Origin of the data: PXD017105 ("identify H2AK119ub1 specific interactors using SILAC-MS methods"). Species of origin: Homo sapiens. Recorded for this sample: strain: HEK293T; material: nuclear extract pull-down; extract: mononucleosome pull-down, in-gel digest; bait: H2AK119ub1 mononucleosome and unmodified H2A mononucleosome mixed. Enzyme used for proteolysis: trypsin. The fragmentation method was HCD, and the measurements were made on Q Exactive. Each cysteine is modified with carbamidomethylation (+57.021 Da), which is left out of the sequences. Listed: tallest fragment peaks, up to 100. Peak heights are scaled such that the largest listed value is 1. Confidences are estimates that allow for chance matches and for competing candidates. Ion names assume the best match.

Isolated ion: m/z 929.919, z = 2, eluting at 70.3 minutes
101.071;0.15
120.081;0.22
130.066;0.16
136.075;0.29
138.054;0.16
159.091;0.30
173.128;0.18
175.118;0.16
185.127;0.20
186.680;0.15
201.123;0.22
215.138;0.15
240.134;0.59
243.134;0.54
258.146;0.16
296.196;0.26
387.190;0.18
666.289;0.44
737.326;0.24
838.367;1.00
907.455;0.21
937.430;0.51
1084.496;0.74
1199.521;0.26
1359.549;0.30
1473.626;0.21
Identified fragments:
y1 185.127
y5 666.289
y6 737.326
y7 838.367
y8 937.430
y9 1084.496
y10 1199.521
y11 1359.549
b3 258.146
b4 387.190
b3-H2O 240.134
internal SL-CO 173.128
internal SL 201.123
internal LE-CO 215.138
internal LE 243.134
imm(F) 120.081
Best hit: GSLELCDFVTASSFCR(+10) [confident, 99%]
Modified residues: a heavy SILAC label on R16
Formula: C72[13C]6H121N17[15N]4O27S2
Species: Homo sapiens